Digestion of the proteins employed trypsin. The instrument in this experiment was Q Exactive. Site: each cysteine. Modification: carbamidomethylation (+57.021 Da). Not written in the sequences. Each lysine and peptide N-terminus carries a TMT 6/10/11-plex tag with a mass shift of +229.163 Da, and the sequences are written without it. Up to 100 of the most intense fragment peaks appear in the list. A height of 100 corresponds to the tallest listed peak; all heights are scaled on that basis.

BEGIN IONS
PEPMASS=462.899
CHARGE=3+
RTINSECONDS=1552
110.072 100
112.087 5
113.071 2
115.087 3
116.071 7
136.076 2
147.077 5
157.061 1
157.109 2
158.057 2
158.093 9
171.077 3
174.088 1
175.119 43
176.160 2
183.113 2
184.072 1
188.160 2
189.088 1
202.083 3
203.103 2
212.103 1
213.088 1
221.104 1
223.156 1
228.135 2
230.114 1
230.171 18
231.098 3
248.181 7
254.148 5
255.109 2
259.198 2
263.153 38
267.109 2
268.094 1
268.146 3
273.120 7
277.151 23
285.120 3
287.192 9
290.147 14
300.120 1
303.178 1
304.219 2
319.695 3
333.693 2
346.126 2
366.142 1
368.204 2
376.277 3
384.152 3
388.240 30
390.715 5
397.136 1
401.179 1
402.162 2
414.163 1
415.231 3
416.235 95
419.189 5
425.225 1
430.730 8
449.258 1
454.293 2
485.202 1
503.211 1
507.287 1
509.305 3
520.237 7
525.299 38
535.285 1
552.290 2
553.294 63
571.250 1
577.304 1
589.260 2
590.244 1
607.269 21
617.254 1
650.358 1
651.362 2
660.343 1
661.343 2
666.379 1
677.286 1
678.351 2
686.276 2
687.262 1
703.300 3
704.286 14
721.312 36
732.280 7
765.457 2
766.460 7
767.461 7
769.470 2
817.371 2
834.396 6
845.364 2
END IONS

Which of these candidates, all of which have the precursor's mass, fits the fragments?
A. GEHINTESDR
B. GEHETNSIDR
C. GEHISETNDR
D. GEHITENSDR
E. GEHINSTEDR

GEHINSTEDR, choice E.

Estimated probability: 99%
Interpreted peaks:
| m/z | ion |
|---|---|
| 110.072 | imm(H) |
| 112.087 | imm(R-NH3) |
| 157.109 | y1-H2O |
| 158.093 | y1-NH3 |
| 171.077 | internal ST-H2O |
| 174.088 | internal NS-CO |
| 175.119 | y1 |
| 184.072 | internal NS-H2O |
| 189.088 | internal ST |
| 202.083 | internal NS |
| 203.103 | internal TE-CO |
| 213.088 | internal TE-H2O |
| 228.135 | internal IN |
| 230.171 | cleaved tag |
| 231.098 | internal TE |
| 259.198 | a1 |
| 267.109 | internal EH |
| 268.146 | b3-H2O++ |
| 273.120 | y2-NH3 |
| 277.151 | b3++ |
| 287.192 | b1 |
| 290.147 | y2 |
| 333.693 | b4++ |
| 346.126 | internal TED |
| 388.240 | a2 |
| 390.715 | b5++ |
| 401.179 | y3-H2O |
| 402.162 | y3-NH3 |
| 416.235 | b2 |
| 419.189 | y3 |
| 425.225 | b6-H2O++ |
| 503.211 | y4-NH3 |
| 520.237 | y4 |
| 525.299 | a3 |
| 535.285 | b3-H2O |
| 553.294 | b3 |
| 589.260 | y5-H2O |
| 590.244 | y5-NH3 |
| 607.269 | y5 |
| 666.379 | b4 |
| 703.300 | y6-H2O |
| 704.286 | y6-NH3 |
| 721.312 | y6 |
| 817.371 | y7-NH3 |
| 834.396 | y7 |